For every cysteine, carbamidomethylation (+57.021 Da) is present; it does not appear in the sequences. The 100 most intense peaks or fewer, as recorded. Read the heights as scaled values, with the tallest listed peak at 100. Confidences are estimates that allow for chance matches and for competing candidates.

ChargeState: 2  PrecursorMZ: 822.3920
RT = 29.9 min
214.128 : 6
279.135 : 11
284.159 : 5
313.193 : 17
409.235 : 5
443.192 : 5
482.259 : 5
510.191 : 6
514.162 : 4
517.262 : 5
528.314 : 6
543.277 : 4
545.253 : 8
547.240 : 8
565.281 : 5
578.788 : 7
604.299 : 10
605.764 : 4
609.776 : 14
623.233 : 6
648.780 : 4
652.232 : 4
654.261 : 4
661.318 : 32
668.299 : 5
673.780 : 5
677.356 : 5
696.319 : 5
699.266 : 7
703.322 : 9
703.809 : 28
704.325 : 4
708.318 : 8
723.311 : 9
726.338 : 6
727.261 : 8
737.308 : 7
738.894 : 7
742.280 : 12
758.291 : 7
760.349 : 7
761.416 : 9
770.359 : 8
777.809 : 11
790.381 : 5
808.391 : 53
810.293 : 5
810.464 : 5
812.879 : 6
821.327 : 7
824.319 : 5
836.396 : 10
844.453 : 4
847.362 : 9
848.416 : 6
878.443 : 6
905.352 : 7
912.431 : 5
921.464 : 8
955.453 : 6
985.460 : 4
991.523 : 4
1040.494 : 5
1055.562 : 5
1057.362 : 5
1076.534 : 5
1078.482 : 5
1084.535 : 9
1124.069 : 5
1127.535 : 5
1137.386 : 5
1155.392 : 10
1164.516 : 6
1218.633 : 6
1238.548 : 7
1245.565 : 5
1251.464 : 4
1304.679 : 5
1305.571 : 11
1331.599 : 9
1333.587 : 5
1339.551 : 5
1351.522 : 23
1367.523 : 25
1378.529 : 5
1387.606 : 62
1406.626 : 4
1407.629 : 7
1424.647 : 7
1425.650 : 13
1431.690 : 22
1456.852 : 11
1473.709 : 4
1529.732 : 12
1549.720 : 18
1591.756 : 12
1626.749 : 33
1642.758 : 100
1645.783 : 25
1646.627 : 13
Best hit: NVVSCYIFGSPESGK (confidence 99%)
Chemical formula: C72H110N18O24S; Precursor error: +2.0 ppm; Intensity explained: 18%; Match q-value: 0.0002; Precursor neutral mass: 1642.769 Da; Order not fixed by the main ion series: S4-C5, P11-K15
Identified fragments: {"808.391": "y(8)", "661.318": "y(7)", "313.193": "b(3)", "1529.732": "y(14)", "604.299": "y(6)", "836.396": "b(7)", "723.311": "b(6)", "1084.535": "y(10)", "1331.599": "y(12)", "921.464": "y(9)", "1040.494": "b(9)", "517.262": "y(5)", "790.381": "y(8)-H2O", "1127.535": "b(10)"}

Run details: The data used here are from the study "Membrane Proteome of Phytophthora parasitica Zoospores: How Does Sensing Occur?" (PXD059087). The sample is from Phytophthora nicotianae. The peptides result from digestion with trypsin. MS instrument: timsTOF Pro.